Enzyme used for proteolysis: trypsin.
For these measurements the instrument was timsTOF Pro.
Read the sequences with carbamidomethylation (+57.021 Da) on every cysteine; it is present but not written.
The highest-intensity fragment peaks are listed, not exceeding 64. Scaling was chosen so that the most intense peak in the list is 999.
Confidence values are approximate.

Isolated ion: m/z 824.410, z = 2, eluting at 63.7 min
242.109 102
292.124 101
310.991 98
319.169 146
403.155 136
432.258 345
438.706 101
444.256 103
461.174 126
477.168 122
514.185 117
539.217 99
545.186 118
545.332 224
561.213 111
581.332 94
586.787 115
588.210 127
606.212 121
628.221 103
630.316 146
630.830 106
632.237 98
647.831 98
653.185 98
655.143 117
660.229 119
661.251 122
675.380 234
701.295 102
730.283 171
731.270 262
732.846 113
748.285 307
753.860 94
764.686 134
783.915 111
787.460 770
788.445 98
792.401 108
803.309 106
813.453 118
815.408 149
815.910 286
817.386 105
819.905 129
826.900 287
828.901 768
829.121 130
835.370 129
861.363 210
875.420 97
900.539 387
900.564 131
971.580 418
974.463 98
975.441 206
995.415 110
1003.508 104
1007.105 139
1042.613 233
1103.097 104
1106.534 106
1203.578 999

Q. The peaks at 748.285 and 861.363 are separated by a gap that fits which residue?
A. Gap: 113.078 | Match: leucine or isoleucine (L/I) | Residue mass: 113.084

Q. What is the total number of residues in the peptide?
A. Its length is 16 residues.

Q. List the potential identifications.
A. GM(+15.99)GTNEAAIIEILSGR
Probability: 0.99
Alternatives: none

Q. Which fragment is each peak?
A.
ion	m/z
y3	319.17
y4	432.26
y5	545.33
y7	787.46
y8	900.54
y9	971.58
y10	1042.61
b5	477.17
b6	606.21
b8	748.29
b9	861.36
b10	974.46
b6-H2O	588.21
b7-NH3	660.23
b8-H2O	730.28
b8-NH3	731.27
precursor-H2O^2	815.41
precursor-NH3^2	815.91